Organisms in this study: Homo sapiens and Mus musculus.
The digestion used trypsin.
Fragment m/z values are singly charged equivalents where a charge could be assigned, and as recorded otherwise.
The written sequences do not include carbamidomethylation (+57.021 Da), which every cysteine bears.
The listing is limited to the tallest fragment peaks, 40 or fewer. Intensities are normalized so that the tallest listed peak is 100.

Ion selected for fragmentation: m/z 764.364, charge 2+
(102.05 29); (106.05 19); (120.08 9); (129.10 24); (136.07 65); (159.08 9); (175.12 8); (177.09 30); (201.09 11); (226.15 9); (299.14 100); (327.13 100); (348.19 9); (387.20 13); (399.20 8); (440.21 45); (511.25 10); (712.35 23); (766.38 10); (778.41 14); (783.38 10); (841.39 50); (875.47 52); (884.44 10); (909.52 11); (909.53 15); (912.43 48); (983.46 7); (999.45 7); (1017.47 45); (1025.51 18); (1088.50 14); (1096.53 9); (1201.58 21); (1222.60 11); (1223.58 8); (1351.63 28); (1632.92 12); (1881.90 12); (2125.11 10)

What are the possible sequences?
  YYLAPKIEDEEAS - very strong

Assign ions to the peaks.
- Imm-E, 102.05
- y1, 106.05
- Imm-Y, 136.07
- y2-H2O, 159.08
- y2, 177.09
- int EA, 201.09
- int PK, 226.15
- a2, 299.14
- b2, 327.13
- int YLA, 348.19
- b3, 440.21
- b4, 511.25
- int PKIEDE, 712.35
- y9-H2O, 999.45
- y9, 1017.47
- y10, 1088.50
- y11, 1201.58
- b10, 1222.60
- b11, 1351.63

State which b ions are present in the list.
b2, b3, b4, b10 and b11.

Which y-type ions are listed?
y1, y2, y9, y10 and y11.

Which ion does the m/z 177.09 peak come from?
Peak m/z 177.09 -> y2: the last 2 residues (AS), charge 1+.